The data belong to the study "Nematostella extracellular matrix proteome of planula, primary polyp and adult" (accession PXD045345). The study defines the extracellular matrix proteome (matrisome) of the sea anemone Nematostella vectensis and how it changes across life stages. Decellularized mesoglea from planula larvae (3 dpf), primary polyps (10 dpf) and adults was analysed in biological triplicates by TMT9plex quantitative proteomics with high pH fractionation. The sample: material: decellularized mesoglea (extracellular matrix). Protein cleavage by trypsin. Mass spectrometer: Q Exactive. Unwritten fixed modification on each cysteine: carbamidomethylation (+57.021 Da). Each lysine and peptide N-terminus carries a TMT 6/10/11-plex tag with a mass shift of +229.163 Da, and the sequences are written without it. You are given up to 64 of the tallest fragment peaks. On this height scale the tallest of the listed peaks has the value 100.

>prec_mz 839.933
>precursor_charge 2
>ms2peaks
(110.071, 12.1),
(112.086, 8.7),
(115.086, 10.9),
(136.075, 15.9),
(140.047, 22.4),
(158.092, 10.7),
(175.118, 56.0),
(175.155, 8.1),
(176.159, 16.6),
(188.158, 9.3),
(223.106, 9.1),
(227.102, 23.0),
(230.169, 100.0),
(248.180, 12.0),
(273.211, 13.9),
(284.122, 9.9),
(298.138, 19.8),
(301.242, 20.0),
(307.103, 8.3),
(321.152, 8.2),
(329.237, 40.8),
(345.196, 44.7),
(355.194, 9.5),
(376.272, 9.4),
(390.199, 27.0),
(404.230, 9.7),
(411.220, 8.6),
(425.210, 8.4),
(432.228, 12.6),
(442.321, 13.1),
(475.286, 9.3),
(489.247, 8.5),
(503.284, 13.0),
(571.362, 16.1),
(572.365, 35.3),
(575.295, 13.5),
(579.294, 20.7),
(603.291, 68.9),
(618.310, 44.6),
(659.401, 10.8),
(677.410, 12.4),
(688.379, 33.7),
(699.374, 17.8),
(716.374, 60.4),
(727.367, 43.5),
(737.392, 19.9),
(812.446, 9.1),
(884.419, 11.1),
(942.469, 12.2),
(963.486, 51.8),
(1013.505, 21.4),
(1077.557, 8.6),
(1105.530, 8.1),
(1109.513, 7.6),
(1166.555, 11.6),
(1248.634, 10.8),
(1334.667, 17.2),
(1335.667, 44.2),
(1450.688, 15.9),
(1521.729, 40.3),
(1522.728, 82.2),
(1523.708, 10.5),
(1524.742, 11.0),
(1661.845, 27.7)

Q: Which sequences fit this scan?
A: DSGNIPEAIQSYR (confidence 99%)

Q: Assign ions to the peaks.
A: 112.09 immonium R-NH3; 136.08 immonium Y; 158.09 y1-NH3; 175.12 y1; 230.17 whole tag; 298.14 internal PEA; 321.15 y2-NH3; 345.20 b1; 404.23 a2; 411.22 internal IPEA; 425.21 y3; 432.23 b2; 489.25 b3; 575.30 a4; 603.29 b4; 688.38 a5; 716.37 b5; 737.39 y6; 942.47 b7; 963.49 y8; 1013.51 b8; 1334.67 y12